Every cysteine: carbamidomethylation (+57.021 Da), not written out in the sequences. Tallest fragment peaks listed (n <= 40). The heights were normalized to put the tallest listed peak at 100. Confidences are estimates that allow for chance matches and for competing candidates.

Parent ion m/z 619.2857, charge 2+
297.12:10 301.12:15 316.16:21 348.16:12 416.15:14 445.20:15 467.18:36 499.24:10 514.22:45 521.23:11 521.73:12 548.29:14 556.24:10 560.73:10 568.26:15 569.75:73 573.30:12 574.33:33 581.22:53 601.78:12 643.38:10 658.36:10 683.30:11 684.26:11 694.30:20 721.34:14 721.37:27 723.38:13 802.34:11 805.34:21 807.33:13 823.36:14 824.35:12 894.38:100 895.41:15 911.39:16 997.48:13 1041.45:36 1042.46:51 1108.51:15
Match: VPFAEINCCK (99%)
Modified residues: only the fixed ones | Precursor error: -5.1 ppm | Intensity explained: 47% | Protein: Zinc-type alcohol dehydrogenase-like protein C1198.01 (SPBC1198.01, Q9P6I8) | Protein's organism: Schizosaccharomyces pombe | Order not fixed by the main ion series: C8-K10
Fragment annotation: 316.16 (int(PFA)), 348.16 (int(FAE)), 467.18 (y(3)), 521.23 (y(8)^2), 521.73 (y(8)^2 13C), 569.75 (y(9)^2), 581.22 (y(4)), 694.30 (y(5)), 805.34 (y(6)-18), 823.36 (y(6)), 894.38 (y(7)), 1041.45 (y(8))

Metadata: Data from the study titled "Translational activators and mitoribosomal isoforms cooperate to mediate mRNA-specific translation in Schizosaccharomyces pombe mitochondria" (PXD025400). The material is from Schizosaccharomyces pombe 927. Sample details: material: mitochondria; extract: anti-cMyc immunoprecipitate. The peptides come from proteins digested with trypsin. Instrument used: timsTOF Pro.